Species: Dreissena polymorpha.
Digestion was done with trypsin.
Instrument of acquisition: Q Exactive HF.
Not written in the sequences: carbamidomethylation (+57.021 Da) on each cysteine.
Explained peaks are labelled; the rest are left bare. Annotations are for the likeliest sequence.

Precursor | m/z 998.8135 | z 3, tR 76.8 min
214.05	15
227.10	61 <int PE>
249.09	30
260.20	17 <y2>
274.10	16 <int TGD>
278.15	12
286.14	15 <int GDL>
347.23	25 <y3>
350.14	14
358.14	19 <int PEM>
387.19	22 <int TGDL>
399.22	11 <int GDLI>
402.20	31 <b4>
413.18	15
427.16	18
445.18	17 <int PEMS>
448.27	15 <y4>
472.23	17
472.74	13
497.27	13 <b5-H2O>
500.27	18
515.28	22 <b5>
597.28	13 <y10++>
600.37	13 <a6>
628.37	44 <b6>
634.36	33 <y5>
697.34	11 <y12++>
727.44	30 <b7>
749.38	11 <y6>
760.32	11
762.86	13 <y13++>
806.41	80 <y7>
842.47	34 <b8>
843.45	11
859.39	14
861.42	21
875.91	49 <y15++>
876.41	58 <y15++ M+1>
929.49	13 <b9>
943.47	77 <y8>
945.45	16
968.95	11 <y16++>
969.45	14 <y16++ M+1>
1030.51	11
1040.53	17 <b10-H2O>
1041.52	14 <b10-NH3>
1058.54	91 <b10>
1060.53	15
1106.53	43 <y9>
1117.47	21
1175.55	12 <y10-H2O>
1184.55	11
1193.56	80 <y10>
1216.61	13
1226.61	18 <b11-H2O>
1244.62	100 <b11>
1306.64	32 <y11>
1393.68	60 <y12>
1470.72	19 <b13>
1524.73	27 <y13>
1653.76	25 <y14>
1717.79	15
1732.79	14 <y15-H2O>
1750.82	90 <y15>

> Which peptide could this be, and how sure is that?
* KTGDLIVDSEWPEMSLSYHGDWTSLK 99%

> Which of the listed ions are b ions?
b4, b5, b6, b7, b8, b9, b10, b11 and b13.

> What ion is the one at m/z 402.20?
m/z 402.20 represents b4, namely the first 4 residues (KTGD), charge 1+.

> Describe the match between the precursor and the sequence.
The calculated m/z equals 998.8112; accordingly, the error equals +2.3 ppm.

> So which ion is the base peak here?
The peak at m/z 1244.62 belongs to b11, i.e. the first 11 residues (KTGDLIVDSEW), charge 1+.